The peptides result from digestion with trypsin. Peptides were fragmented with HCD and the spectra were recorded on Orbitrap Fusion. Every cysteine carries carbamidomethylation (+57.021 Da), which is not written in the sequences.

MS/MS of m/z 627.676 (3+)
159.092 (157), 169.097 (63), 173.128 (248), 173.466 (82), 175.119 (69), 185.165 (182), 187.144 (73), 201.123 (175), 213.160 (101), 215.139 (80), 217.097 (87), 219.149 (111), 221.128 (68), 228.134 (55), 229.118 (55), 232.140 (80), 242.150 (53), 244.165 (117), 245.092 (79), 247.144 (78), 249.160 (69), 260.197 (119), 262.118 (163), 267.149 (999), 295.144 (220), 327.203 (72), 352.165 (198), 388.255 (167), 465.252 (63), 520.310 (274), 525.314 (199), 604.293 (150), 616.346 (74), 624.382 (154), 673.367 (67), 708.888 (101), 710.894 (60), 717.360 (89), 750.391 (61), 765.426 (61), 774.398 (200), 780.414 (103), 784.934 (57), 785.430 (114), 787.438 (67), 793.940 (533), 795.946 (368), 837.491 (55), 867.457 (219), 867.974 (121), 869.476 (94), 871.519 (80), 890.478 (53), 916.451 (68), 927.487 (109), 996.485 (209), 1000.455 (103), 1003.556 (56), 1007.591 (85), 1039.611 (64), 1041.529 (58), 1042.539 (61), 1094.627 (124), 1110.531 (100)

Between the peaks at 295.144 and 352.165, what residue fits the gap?
The difference is 57.021, which corresponds to glycine (G), residue mass 57.021.

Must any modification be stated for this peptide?
Nope.

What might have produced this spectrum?
FFGLANHSGLNVVHGALK (very strong)

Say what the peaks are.
y2+ +LK = 260.197, y4+ +GA = 388.255, y5+ +H = 525.314, y6+ +V = 624.382, y8+ +NV = 837.491, y10+ +GL = 1007.591, y11+ +S = 1094.627, y12++ +H = 616.346, y13++ +N = 673.367, y14++ +A = 708.888, y15++ +L = 765.426, y16++ +G = 793.940, b2+ +FF = 295.144, b3+ +G = 352.165, b4+ +L = 465.252, y16-H2O++ = 784.934, y16-NH3++ = 785.430, a2+ = 267.149, internal LN = 228.134, internal GLA = 242.150, internal LNV = 327.203